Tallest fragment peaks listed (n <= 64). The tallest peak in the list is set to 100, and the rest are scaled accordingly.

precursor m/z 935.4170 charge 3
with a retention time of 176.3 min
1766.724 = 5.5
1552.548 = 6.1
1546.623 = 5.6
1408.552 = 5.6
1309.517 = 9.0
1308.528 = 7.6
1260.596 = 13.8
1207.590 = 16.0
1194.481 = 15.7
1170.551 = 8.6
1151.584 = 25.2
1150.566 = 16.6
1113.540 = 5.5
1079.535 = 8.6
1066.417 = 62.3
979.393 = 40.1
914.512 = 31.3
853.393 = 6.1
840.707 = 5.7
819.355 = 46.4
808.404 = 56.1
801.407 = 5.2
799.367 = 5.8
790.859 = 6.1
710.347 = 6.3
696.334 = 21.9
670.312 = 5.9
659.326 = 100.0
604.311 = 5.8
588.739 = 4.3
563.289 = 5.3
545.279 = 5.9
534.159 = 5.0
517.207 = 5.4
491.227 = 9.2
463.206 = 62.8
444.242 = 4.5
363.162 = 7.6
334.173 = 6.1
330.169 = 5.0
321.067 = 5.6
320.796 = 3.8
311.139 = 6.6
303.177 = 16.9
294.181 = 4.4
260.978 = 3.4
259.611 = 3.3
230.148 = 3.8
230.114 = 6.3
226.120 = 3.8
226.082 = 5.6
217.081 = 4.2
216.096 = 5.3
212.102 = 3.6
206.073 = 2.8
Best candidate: AVYSQFITQLTDENQSC(+57.02)C(+57.02)PVC(+57.02)QR
Confidence: 99%
Elemental formula: C116H182N34O41S3
Precursor mass error: -2.6 ppm
Intensity explained: 56%
Protein: DNA repair protein RAD50 (RAD50, Q92878)
Taxon: Homo sapiens
Measured neutral mass: 2803.229 Da
Peak assignments: 303.177 is y2, 463.206 is y3, 659.326 is y5, 330.169 is y5^2, 819.355 is y6, 979.393 is y7, 1066.417 is y8, 1194.481 is y9, 1308.528 is y10, 1766.724 is y14, 334.173 is b3, 696.334 is b6, 588.739 is y9-H2O^2, 212.102 is internal-TQ-H2O, 216.096 is internal-SQ, 217.081 is internal-TD, 230.114 is internal-TQ, 321.067 is internal-C(+57.02)C(+57.02), 444.242 is internal-TQLT

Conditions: The biological material was derived from Homo sapiens. Fragmentation | HCD.